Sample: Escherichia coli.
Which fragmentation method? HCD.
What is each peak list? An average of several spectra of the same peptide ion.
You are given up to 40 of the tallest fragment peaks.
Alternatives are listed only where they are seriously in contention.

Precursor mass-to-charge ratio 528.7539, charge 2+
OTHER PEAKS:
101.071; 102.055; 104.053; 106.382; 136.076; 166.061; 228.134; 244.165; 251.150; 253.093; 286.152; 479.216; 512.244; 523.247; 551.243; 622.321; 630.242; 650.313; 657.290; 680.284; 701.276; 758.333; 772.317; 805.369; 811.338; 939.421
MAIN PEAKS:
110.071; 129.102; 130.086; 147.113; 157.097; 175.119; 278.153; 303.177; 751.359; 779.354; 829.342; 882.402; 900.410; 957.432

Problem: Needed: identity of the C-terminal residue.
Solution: K (lysine).

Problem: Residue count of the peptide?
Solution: 10 residues in total.

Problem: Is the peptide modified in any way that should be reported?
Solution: Yes, record a sodium ion in place of a proton on E8.

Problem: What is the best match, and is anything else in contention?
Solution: VGAATEVEMK plus a sodium ion in place of a proton (+21.982 Da), site not determined - very strong

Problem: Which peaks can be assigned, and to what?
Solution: y1 at 147.11, y2 at 278.15, y5 at 657.29, y6 at 758.33, y8 at 900.41, y9 at 957.43, y9^2 at 479.22, b2 at 157.10, b3 at 228.13, b8 at 779.35, y1-NH3 at 130.09, y8-H2O at 882.40, y9-H2O at 939.42, a2 at 129.10, a8 at 751.36, imm(E) at 102.06, imm(M) at 104.05

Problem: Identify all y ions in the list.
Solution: y1, y2, y5, y6, y8 and y9.

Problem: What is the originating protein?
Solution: Chaperonin GroEL (groEL, P0A6F5), residues 381 to 390.